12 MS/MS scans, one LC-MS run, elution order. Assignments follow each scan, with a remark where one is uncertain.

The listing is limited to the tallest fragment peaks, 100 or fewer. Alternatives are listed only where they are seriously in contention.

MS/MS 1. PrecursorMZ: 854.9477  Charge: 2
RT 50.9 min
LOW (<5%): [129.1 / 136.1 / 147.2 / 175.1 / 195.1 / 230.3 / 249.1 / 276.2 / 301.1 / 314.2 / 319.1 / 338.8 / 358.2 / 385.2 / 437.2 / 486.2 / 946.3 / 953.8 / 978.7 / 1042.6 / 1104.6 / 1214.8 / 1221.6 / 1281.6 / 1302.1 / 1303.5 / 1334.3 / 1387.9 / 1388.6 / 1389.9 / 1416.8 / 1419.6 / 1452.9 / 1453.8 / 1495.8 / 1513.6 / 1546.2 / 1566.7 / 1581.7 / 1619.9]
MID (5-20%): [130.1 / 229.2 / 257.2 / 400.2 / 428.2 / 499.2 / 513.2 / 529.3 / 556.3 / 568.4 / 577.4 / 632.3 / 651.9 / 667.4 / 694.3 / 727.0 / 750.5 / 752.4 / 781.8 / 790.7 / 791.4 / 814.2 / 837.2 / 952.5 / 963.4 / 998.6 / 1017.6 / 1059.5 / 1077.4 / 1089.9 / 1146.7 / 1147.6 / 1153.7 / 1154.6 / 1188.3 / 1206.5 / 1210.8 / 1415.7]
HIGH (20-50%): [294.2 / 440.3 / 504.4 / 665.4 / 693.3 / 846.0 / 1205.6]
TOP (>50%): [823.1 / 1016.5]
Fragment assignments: y1 = 147.2, y2 = 294.2, y4 = 504.4, y5 = 632.3, y9 = 1016.5, y10 = 1153.7, y10(2+) = 577.4, y11 = 1210.8, y12 = 1281.6, y14 = 1452.9, y14(2+) = 727.0, b2 = 257.2, b3 = 314.2, b4 = 428.2, b5 = 499.2, b6 = 556.3, b7 = 693.3, b11 = 1077.4, b12 = 1205.6, b14 = 1415.7, b15(2+) = 781.8, y1-H2O = 129.1, y1-NH3 = 130.1, y2-H2O = 276.2, y4-H2O = 486.2, y9-H2O = 998.6, y10-H2O(2+) = 568.4, b10-H2O = 946.3, b11-H2O = 1059.5, a2 = 229.2, a4 = 400.2, a7 = 665.4, parent-H2O(2+) = 846.0, b7 M+1 = 694.3, y9 M+1 = 1017.6, b12 M+1 = 1206.5, b14 M+1 = 1416.8, y14 M+1 = 1453.8
Shortlist: {"(+26)-VMGNAGHPSSLKPIM(ox)K": 0.90}

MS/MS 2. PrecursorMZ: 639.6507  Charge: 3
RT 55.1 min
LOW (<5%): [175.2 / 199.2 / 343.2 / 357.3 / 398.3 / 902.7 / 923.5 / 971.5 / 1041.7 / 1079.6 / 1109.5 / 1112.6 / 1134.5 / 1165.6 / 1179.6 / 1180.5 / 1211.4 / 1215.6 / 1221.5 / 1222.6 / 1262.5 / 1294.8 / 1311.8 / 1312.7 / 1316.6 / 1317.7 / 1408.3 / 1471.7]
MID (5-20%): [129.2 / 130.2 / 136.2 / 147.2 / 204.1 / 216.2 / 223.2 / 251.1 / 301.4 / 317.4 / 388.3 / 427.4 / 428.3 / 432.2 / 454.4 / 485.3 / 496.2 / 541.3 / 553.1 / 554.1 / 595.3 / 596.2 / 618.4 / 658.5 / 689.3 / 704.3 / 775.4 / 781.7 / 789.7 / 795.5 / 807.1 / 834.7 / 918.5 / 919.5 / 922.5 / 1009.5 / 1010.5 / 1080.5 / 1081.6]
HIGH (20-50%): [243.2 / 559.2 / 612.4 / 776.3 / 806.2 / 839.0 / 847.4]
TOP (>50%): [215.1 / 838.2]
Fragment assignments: y1 = 147.2, y4 = 541.3, y5 = 704.3, y6 = 775.4, y7 = 922.5, y8 = 1009.5, y9 = 1080.5, y10 = 1179.6, y11 = 1316.6, y13(2+) = 789.7, y14(2+) = 838.2, y14(3+) = 559.2, y15(2+) = 902.7, b2 = 243.2, b12(2+) = 689.3, y1-H2O = 129.2, a2 = 215.1, y3 or b4 = 454.4, imm. Y = 136.2, y7 M+1 = 923.5, y10 M+1 = 1180.5, y11 M+1 = 1317.7
Shortlist: {"IEPNM(ox)HVASFAYSH(cam)IK": 0.45, "IEPNM(ox)HVASFAYSHIK(cam)": 0.05}
The site of the modification is ambiguous.

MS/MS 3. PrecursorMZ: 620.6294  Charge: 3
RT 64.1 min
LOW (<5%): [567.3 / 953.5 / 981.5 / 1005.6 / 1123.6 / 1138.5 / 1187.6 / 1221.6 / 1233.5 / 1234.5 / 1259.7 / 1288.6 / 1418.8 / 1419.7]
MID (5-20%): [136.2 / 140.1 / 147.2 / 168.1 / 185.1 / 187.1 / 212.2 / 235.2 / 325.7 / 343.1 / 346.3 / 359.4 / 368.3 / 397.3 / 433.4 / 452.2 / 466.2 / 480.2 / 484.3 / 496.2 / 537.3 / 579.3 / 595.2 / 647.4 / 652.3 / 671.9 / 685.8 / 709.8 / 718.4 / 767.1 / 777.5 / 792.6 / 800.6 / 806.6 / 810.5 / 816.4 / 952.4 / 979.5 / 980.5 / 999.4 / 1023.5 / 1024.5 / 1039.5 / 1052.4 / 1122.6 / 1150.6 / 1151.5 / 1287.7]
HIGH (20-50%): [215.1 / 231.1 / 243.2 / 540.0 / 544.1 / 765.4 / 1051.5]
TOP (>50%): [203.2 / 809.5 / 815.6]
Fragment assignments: y1 = 147.2, y3 = 397.3, y4 = 484.3, y5 = 647.4, y6 = 718.4, y7(2+) = 433.4, y9 = 1051.5, y10 = 1150.6, y11 = 1287.7, y12 = 1418.8, y12(2+) = 709.8, y13(2+) = 767.1, y14(2+) = 815.6, y14(3+) = 544.1, b2 = 231.1, b7 = 809.5, y4-H2O = 466.2, y14-H2O(2+) = 806.6, a2 = 203.2, imm. Y = 136.2, b7 M+1 = 810.5, y9 M+1 = 1052.4, y10 M+1 = 1151.5, y11 M+1 = 1288.6, y12 M+1 = 1419.7
Shortlist: {"TEPNMHVAS(fo)FAYSHIK": 0.85}

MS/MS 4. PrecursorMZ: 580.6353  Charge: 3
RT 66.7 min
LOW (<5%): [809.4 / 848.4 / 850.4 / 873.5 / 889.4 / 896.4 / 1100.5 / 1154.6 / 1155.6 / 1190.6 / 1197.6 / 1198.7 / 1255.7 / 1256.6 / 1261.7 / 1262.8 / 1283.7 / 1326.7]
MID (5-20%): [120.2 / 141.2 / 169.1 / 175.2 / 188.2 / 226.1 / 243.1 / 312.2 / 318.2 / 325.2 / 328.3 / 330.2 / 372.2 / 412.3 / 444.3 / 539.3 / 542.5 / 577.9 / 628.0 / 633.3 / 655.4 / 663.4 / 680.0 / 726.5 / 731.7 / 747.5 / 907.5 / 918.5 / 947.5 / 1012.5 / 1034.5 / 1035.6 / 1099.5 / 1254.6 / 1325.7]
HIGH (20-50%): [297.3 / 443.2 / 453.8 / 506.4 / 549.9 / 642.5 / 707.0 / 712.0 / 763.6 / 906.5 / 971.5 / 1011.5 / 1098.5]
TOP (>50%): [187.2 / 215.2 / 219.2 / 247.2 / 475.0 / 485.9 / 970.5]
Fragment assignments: y1 = 175.2, y2 = 312.2, y4 = 539.3, y8 = 1011.5, y8(2+) = 506.4, y9 = 1098.5, y9(2+) = 549.9, y10 = 1197.6, y11 = 1254.6, y11(2+) = 628.0, y12 = 1325.7, y12(2+) = 663.4, y13(2+) = 712.0, y13(3+) = 475.0, y14(2+) = 747.5, b2 = 247.2, b3 = 318.2, b7 = 642.5, y7-H2O = 896.4, a2 = 219.2, imm. F = 120.2, y8 M+1 = 1012.5, y9 M+1 = 1099.5, y11 M+1 = 1255.7, y12 M+1 = 1326.7
Shortlist: {"VFAPAGVSPT(fo)VM(ox)NLHR": 0.85}

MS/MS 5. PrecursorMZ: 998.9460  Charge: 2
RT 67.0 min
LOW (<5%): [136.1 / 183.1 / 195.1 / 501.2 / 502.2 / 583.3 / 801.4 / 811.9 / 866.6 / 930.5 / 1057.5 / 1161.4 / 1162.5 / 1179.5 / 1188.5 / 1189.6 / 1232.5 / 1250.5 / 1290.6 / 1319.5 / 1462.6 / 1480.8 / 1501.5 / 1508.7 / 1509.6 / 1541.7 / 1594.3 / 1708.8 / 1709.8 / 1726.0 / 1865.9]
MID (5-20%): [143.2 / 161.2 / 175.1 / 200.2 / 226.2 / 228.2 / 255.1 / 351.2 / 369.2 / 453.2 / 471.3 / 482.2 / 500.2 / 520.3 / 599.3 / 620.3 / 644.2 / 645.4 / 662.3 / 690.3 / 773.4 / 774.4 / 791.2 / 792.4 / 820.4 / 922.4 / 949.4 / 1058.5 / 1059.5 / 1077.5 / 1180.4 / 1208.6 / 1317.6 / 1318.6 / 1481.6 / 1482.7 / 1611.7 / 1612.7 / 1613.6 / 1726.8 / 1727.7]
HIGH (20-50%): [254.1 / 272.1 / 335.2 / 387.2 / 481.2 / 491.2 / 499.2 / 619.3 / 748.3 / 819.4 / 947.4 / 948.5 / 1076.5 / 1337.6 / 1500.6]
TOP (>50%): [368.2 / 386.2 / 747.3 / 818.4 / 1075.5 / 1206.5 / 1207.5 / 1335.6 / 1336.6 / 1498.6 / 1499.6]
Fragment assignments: -
Shortlist: no confident match

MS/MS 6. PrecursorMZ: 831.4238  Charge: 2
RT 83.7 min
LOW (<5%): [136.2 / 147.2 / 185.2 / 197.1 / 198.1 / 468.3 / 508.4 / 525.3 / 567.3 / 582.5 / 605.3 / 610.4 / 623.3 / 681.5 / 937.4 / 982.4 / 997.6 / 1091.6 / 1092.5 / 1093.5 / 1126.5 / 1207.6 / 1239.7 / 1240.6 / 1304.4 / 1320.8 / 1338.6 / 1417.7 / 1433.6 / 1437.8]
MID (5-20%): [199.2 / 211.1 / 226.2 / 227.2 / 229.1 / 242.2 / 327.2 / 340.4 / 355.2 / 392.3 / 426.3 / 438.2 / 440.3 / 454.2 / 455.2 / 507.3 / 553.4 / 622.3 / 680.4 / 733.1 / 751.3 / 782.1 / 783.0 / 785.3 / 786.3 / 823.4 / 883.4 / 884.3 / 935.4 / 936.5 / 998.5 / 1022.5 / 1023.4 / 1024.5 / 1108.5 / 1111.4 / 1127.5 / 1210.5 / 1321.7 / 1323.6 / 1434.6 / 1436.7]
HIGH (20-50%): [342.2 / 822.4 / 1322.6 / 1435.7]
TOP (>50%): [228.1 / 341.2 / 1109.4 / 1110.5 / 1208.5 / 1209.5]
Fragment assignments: y1 = 147.2, y3 = 392.3, y4 = 507.3, y6 = 751.3, y8 = 935.4, y8(2+) = 468.3, y9 = 1022.5, y10 = 1109.4, y11 = 1208.5, y12 = 1321.7, y13 = 1434.6, y14(2+) = 782.1, b2 = 228.1, b3 = 341.2, b4 = 454.2, b5 = 553.4, y5-NH3 = 605.3, y10-H2O = 1091.6, y10-NH3 = 1092.5, y13-NH3 = 1417.7, b2-NH3 = 211.1, a4 = 426.3, a5 = 525.3, y5 or b6-H2O = 622.3, b4 M+1 = 455.2, y4 M+1 = 508.4, y9 M+1 = 1023.4, y10-NH3 M+1 = 1093.5
Shortlist: {"VQLIVSSIAEN(deam)DNMK": 0.95}

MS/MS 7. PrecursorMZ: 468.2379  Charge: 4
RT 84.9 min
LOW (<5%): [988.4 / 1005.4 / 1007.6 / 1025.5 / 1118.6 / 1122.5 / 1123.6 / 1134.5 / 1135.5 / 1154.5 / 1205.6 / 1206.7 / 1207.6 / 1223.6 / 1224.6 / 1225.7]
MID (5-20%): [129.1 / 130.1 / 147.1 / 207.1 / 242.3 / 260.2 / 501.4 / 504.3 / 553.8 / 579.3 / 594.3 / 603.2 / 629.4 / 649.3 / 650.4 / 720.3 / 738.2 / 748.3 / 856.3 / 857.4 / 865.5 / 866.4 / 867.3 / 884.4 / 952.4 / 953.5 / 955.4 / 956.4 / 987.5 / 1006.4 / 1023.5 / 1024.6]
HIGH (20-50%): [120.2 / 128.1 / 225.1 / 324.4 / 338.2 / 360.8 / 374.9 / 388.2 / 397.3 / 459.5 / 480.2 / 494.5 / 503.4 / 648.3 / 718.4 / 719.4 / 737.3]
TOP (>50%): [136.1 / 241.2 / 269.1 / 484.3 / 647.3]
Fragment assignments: y1 = 147.1, y2 = 260.2, y3 = 397.3, y4 = 484.3, y5 = 647.3, y5(2+) = 324.4, y6 = 718.4, y7 = 865.5, y8 = 952.4, y9 = 1023.5, y10 = 1122.5, y15(2+) = 866.4, b2 = 269.1, b4 = 480.2, b6 = 748.3, b9 = 1005.4, b9(2+) = 503.4, b11 = 1223.6, b13(2+) = 737.3, y1-NH3 = 130.1, y5-H2O = 629.4, y9-NH3 = 1006.4, b5-NH3 = 594.3, b9-H2O = 987.5, b9-H2O(2+) = 494.5, b10-H2O = 1134.5, b11-H2O = 1205.6, a2 = 241.2, a3 = 338.2, b6(2+) or y10(3+) = 374.9, imm. F = 120.2, imm. Y = 136.1, y5 M+1 = 648.3, y8 M+1 = 953.5, y9-NH3 M+1 = 1007.6, y9 M+1 = 1024.6, y10 M+1 = 1123.6, b11-H2O M+1 = 1206.7
Shortlist: {"(+26)-IEPNMHVASFAYSHIK": 0.80}

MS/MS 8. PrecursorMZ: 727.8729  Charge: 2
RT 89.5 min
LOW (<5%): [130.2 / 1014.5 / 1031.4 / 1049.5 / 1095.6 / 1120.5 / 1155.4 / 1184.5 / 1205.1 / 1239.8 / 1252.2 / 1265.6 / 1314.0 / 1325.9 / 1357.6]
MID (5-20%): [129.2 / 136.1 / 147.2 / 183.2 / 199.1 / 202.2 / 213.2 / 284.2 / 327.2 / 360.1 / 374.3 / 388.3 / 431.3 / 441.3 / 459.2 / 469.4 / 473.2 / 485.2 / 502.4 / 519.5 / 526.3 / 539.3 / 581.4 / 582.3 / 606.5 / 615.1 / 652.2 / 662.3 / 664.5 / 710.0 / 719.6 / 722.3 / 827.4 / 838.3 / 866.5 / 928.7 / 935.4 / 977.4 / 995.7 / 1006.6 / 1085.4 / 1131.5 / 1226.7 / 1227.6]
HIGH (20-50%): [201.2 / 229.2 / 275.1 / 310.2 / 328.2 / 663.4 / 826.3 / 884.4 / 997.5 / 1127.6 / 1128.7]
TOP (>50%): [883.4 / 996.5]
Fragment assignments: -
Shortlist: unidentified

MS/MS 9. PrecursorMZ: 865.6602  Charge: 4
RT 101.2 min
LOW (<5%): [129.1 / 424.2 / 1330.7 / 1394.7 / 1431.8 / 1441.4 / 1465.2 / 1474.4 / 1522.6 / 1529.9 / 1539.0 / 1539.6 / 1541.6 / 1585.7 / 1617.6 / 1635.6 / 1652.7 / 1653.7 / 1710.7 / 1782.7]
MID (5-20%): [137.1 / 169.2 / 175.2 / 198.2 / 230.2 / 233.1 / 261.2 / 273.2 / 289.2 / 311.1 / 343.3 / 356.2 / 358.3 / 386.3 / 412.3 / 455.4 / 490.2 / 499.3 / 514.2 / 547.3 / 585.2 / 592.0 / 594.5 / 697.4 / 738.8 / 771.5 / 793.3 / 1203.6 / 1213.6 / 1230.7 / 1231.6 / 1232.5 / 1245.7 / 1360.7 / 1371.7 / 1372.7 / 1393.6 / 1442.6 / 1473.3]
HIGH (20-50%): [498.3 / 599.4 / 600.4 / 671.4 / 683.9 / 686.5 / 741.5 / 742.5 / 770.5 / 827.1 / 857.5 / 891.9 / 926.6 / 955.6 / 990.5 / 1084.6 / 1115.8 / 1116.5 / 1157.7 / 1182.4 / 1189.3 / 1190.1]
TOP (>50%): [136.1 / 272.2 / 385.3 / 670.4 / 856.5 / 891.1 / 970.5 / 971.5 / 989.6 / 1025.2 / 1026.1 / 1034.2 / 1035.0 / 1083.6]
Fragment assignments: y1 = 175.2, y2 = 272.2, y3 = 385.3, y4 = 498.3, y5 = 599.4, y6 = 670.4, y7 = 741.5, y8 = 856.5, y9 = 970.5, y10 = 1083.6, y11 = 1230.7, y12 = 1393.6, y12(2+) = 697.4, y23(2+) = 1182.4, b3 = 356.2, b12 = 1539.6, b12(2+) = 770.5, b13 = 1652.7, b13(2+) = 827.1, b15(2+) = 891.1, b15(3+) = 594.5, b16(2+) = 926.6, b19(2+) = 1034.2, b20(2+) = 1115.8, b21(2+) = 1189.3, b21(3+) = 793.3, b22(2+) = 1245.7, y11-NH3 = 1213.6, b18-H2O(2+) = 989.6, imm. Y = 136.1, y3 M+1 = 386.3, y4 M+1 = 499.3, y5 M+1 = 600.4, y6 M+1 = 671.4, y7 M+1 = 742.5, y8 M+1 = 857.5, y9 M+1 = 971.5, y10 M+1 = 1084.6, y12 M+1 = 1394.7
Shortlist: {"AFHM(diox)DYYHTPLMIGAAGSAYM(ox)INDAATILPR": 0.55, "AFHMDYYHTPLM(diox)IGAAGSAYM(ox)INDAATILPR": 0.25}
The site of the modification is ambiguous.

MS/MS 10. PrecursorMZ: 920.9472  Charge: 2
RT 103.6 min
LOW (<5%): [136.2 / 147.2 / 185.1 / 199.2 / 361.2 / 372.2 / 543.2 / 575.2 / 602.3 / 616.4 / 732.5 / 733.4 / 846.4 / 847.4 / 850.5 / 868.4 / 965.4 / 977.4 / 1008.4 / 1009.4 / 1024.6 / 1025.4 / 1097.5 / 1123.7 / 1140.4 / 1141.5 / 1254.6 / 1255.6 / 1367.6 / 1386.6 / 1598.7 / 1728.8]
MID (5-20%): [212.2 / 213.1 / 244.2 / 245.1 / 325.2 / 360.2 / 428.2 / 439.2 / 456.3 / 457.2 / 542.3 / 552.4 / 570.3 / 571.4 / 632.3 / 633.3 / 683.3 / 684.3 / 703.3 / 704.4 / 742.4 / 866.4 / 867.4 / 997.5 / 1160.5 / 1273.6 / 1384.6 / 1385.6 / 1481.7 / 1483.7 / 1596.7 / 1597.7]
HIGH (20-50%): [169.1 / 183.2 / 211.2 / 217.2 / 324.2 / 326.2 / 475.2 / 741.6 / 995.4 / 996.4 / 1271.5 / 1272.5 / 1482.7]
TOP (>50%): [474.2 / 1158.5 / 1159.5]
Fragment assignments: y3 = 474.2, y4 = 575.2, y5 = 632.3, y6 = 703.3, y7 = 866.4, y8 = 995.4, y9 = 1158.5, y10 = 1271.5, y11 = 1384.6, y12 = 1481.7, y12(2+) = 741.6, y13 = 1596.7, b2 = 245.1, b3 = 360.2, b4 = 457.2, b5 = 570.3, b6 = 683.3, b7 = 846.4, y3-H2O = 456.3, y8-H2O = 977.4, y9-H2O = 1140.4, y9-NH3 = 1141.5, y10-NH3 = 1254.6, y12-H2O(2+) = 732.5, b4-H2O = 439.2, b5-H2O = 552.4, a2 = 217.2, a5 = 542.3, imm. Y = 136.2, b3 M+1 = 361.2, y3 M+1 = 475.2, b6 M+1 = 684.3, b7 M+1 = 847.4, y7 M+1 = 867.4, y10-NH3 M+1 = 1255.6
Shortlist: {"LMDPLLYEYAGTW(ox)PR": 0.65, "LMDPLLYEYAGTWP(ox)R": 0.10}
The site of the modification is ambiguous.

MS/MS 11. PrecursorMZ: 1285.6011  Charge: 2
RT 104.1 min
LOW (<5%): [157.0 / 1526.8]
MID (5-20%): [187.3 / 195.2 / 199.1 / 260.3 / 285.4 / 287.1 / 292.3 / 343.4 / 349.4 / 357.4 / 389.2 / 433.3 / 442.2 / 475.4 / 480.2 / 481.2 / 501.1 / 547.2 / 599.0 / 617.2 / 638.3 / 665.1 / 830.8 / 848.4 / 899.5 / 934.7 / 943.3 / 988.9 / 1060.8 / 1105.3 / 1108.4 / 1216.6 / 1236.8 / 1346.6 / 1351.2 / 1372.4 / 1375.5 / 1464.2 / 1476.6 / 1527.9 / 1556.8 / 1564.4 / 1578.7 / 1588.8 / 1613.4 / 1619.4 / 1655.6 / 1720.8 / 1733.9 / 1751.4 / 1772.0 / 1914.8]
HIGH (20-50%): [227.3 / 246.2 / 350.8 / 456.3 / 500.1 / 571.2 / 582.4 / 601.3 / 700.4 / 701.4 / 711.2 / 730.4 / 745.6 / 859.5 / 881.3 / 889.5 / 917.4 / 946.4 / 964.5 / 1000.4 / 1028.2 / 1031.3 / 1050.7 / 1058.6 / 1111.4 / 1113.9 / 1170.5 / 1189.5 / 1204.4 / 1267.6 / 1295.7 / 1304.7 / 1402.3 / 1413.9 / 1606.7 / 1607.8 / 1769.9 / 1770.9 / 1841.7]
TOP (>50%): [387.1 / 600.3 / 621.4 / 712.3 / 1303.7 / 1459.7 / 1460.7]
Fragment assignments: y2 = 246.2, y5 = 600.3, y8 = 899.5, y9 = 1000.4, y11 = 1216.6, y12 = 1303.7, y14 = 1459.7, y15 = 1606.7, y16 = 1769.9, y21(2+) = 1170.5, b5 = 617.2, b6 = 730.4, b8 = 964.5, b9 = 1111.4, b11 = 1267.6, b17 = 1841.7, y5-H2O = 582.4, y15-H2O = 1588.8, b6-H2O = 712.3, b8-H2O = 946.4, y5 M+1 = 601.3, y12 M+1 = 1304.7, y14 M+1 = 1460.7, y15 M+1 = 1607.8, y16 M+1 = 1770.9
Shortlist: {"ETPEC(cam)LAYFGVSESTGLT(fo)PEQVK": 0.55, "ETPEC(cam)LAYFGVSEST(fo)GLTPEQVK": 0.20}
The site of the modification is ambiguous.

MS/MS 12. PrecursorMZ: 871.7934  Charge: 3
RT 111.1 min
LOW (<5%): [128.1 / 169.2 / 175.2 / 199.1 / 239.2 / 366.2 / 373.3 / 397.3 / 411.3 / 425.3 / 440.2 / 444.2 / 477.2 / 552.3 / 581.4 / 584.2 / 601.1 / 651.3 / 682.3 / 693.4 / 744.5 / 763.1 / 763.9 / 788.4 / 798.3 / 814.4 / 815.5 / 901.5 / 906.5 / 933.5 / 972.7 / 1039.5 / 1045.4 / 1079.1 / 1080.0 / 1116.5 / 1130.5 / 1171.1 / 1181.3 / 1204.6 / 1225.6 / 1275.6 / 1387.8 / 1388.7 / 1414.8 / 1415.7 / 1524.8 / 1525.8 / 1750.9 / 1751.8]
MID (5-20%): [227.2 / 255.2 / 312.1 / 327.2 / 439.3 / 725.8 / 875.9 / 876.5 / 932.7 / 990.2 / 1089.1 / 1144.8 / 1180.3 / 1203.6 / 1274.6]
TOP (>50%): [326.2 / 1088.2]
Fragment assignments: y1 = 175.2, y4 = 444.2, y5 = 581.4, y6 = 682.3, y9 = 1045.4, y11 = 1203.6, y12 = 1274.6, y13 = 1387.8, y14 = 1524.8, y14(2+) = 763.1, y16 = 1750.9, y16(2+) = 875.9, y17(2+) = 932.7, y18(2+) = 990.2, y19(2+) = 1039.5, y20(2+) = 1088.2, y20(3+) = 725.8, y21(2+) = 1144.8, y22(2+) = 1180.3, b2 = 255.2, b3 = 326.2, b4 = 439.3, y20-H2O(2+) = 1079.1, a2 = 227.2, a4 = 411.3, b4 M+1 = 440.2, y11 M+1 = 1204.6, y12 M+1 = 1275.6, y13 M+1 = 1388.7, y14 M+1 = 1525.8, y16 M+1 = 1751.8
Shortlist: {"(+26)-VEALPVDLPEHIASASFETHAVVR": 0.85}

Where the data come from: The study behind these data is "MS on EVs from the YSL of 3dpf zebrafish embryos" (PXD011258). Sample species: Danio rerio. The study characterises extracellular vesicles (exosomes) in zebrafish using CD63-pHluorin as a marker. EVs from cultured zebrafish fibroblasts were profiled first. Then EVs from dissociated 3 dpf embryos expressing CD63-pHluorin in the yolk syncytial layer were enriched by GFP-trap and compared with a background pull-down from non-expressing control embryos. Experimental condition: material: extracellular vesicles. The digestion used trypsin. The spectra come from LTQ Orbitrap, and fragmentation was by HCD. Expect fragment mass errors of up to 0.5 m/z.